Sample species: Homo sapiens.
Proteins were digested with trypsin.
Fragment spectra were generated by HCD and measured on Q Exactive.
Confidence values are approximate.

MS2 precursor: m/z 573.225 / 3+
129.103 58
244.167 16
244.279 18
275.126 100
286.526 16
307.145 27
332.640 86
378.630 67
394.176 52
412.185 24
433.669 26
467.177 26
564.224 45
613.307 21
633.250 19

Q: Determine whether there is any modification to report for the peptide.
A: Yes, this peptide has carbamidomethylation on C12 and carbamidomethylation on C13.

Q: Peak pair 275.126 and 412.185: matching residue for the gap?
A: The interval measures 137.059 and matches histidine (H), residue mass 137.059.

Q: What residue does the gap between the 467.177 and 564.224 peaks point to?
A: Gap 97.047: proline (P), residue mass 97.053.

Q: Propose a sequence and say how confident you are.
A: HHHHDSDSNSPC[+57.0215]C[+57.0215]K
Conf.: 99%

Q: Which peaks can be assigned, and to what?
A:
b2: 275.13
b5²⁺: 332.64
y1-H2O: 129.10
b3-H2O: 394.18
y4: 564.22
y2: 307.15
y3: 467.18
b7²⁺: 433.67
b3: 412.19
y5-H2O: 633.25